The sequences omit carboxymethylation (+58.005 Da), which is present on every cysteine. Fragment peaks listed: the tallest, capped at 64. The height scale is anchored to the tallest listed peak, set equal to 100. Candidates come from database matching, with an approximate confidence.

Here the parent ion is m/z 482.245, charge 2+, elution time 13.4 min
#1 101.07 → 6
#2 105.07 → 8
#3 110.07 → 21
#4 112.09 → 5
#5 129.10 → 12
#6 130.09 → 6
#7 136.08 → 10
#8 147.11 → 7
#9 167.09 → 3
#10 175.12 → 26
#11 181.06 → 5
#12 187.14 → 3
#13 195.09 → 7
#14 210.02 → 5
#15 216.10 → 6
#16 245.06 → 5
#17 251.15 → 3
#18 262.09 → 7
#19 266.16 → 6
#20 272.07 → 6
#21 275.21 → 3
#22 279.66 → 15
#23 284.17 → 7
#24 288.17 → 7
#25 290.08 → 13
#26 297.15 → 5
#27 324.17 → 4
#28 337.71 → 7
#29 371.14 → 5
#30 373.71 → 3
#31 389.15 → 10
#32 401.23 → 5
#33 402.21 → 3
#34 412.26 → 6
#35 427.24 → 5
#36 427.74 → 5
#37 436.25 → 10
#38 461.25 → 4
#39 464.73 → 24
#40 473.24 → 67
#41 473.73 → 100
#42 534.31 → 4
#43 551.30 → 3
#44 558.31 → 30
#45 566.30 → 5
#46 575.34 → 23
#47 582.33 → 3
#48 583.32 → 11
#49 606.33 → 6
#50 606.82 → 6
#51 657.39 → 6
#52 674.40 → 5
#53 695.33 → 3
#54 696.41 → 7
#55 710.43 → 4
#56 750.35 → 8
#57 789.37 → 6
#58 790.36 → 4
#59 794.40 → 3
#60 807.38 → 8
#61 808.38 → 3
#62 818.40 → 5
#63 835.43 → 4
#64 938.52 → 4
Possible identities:
#1 QCVPFRR (confidence 0.80)
Observed mass: 962.475 Da
Peak assignments:
#1 101.07 → 6 <a1>
#2 105.07 → 8 <none>
#3 110.07 → 21 <none>
#4 112.09 → 5 <imm(R-NH3)>
#5 129.10 → 12 <none>
#6 130.09 → 6 <none>
#7 136.08 → 10 <none>
#8 147.11 → 7 <none>
#9 167.09 → 3 <none>
#10 175.12 → 26 <y1>
#11 181.06 → 5 <none>
#12 187.14 → 3 <none>
#13 195.09 → 7 <none>
#14 210.02 → 5 <none>
#15 216.10 → 6 <none>
#16 245.06 → 5 <none>
#17 251.15 → 3 <none>
#18 262.09 → 7 <a2>
#19 266.16 → 6 <none>
#20 272.07 → 6 <b2-H2O>
#21 275.21 → 3 <none>
#22 279.66 → 15 <y4-NH3²⁺>
#23 284.17 → 7 <none>
#24 288.17 → 7 <y4²⁺>
#25 290.08 → 13 <b2>
#26 297.15 → 5 <none>
#27 324.17 → 4 <none>
#28 337.71 → 7 <y5²⁺>
#29 371.14 → 5 <b3-H2O>
#30 373.71 → 3 <none>
#31 389.15 → 10 <b3>
#32 401.23 → 5 <int. PFR>
#33 402.21 → 3 <none>
#34 412.26 → 6 <none>
#35 427.24 → 5 <none>
#36 427.74 → 5 <none>
#37 436.25 → 10 <none>
#38 461.25 → 4 <none>
#39 464.73 → 24 <none>
#40 473.24 → 67 <precursor-H2O²⁺>
#41 473.73 → 100 <precursor-NH3²⁺>
#42 534.31 → 4 <none>
#43 551.30 → 3 <none>
#44 558.31 → 30 <y4-NH3>
#45 566.30 → 5 <none>
#46 575.34 → 23 <y4>
#47 582.33 → 3 <none>
#48 583.32 → 11 <none>
#49 606.33 → 6 <none>
#50 606.82 → 6 <none>
#51 657.39 → 6 <y5-NH3>
#52 674.40 → 5 <y5>
#53 695.33 → 3 <none>
#54 696.41 → 7 <none>
#55 710.43 → 4 <none>
#56 750.35 → 8 <none>
#57 789.37 → 6 <b6>
#58 790.36 → 4 <none>
#59 794.40 → 3 <none>
#60 807.38 → 8 <none>
#61 808.38 → 3 <none>
#62 818.40 → 5 <y6-NH3>
#63 835.43 → 4 <y6>
#64 938.52 → 4 <none>

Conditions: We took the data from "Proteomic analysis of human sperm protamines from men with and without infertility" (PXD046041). Sample: Homo sapiens. The sample: material: sperm; extract: acid-extracted protamines, gel bands of protamine 1 and 2. Proteolysis: trypsin. The spectra were recorded on Orbitrap Fusion Lumos.